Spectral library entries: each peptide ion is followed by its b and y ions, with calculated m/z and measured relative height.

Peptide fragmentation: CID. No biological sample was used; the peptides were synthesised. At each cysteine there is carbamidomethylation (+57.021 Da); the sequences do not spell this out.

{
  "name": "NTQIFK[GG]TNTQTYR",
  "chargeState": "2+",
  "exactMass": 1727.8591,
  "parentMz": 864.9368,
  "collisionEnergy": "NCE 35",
  "mass": [338.182, 344.156, 391.693, 423.727, 439.230, 457.241, 474.251, 531.272, 563.286, 567.289, 604.309, 636.820, 645.826, 668.336, 693.362, 696.349, 757.392, 777.881, 782.379, 807.915, 846.447, 883.427, 947.495, 1061.537, 1125.565, 1162.585, 1272.633, 1290.644, 1385.717, 1391.691, 1513.776, 1554.755],
  "RelativeIntensity": [9, 16, 2, 2, 29, 31, 6, 3, 4, 23, 16, 18, 3, 25, 11, 3, 17, 4, 57, 60, 81, 100, 16, 14, 62, 10, 97, 14, 26, 8, 3, 13],
  "ann": ["y2", "b3", "y6²⁺", "b6²⁺", "y3", "b4", "b7²⁺", "b8²⁺", "y8²⁺", "y4", "b5", "y9²⁺", "b10²⁺", "y5", "y10²⁺", "b11²⁺", "y11²⁺", "b12²⁺", "y6", "y12²⁺", "b6", "y7", "b7", "b8", "y8", "b9", "y9", "b10", "y10", "b11", "y11", "b12"]
}

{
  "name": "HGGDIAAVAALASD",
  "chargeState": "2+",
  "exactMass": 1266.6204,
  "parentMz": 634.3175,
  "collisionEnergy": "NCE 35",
  "mass": [221.077, 292.114, 361.185, 396.704, 405.198, 432.222, 476.235, 480.220, 488.764, 524.283, 547.272, 551.257, 567.799, 622.294, 646.341, 717.378, 721.363, 788.415, 792.400, 863.437, 976.521, 1047.558, 1130.569],
  "RelativeIntensity": [7, 9, 1, 7, 9, 23, 10, 2, 69, 100, 41, 5, 70, 15, 4, 4, 42, 3, 15, 29, 31, 12, 1],
  "ann": ["y2", "y3", "b8²⁺", "b9²⁺", "y4", "b10²⁺", "y5", "b5", "b11²⁺", "b12²⁺", "y6", "b6", "b13²⁺", "b7", "y7", "y8", "b8", "y9", "b9", "b10", "b11", "b12", "y13"]
}

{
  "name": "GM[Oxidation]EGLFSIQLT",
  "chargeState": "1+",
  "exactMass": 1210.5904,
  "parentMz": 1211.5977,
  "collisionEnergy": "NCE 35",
  "mass": [504.212, 561.324, 651.281, 708.393, 738.313, 821.477, 851.397, 878.498, 979.455, 1007.541, 1092.539],
  "RelativeIntensity": [2, 2, 11, 19, 6, 2, 26, 4, 28, 7, 100],
  "ann": ["b5", "y5", "b6", "y6", "b7", "y7", "b8", "y8", "b9", "y9", "b10"]
}

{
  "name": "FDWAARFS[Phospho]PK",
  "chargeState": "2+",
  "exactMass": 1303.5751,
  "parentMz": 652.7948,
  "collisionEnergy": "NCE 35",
  "mass": [244.166, 263.103, 357.670, 374.182, 393.189, 411.164, 428.707, 447.716, 449.182, 520.219, 521.747, 558.232, 579.261, 591.256, 714.333, 747.357, 785.371, 856.408, 894.426, 1042.487, 1061.424, 1158.477],
  "RelativeIntensity": [33, 3, 5, 3, 4, 17, 3, 2, 10, 16, 100, 43, 17, 19, 15, 29, 19, 15, 22, 5, 7, 3],
  "ann": ["y2", "b2", "y5²⁺", "b6²⁺", "y6²⁺", "y3", "y7²⁺", "b7²⁺", "b3", "b4", "y8²⁺", "y4", "y9²⁺", "b5", "y5", "b6", "y6", "y7", "b7", "y8", "b8", "b9"]
}

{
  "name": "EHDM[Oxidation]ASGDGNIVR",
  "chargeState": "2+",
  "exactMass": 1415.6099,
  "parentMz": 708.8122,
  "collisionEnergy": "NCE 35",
  "mass": [267.109, 274.187, 387.271, 558.336, 600.208, 644.291, 673.363, 687.240, 730.384, 817.416, 859.289, 888.453, 1035.489, 1150.516, 1242.505],
  "RelativeIntensity": [17, 17, 8, 92, 17, 25, 17, 8, 75, 100, 25, 58, 42, 83, 8],
  "ann": ["b2", "y2", "y3", "y5", "b5", "y12²⁺", "y6", "b6", "y7", "y8", "b8", "y9", "y10", "y11", "b12"]
}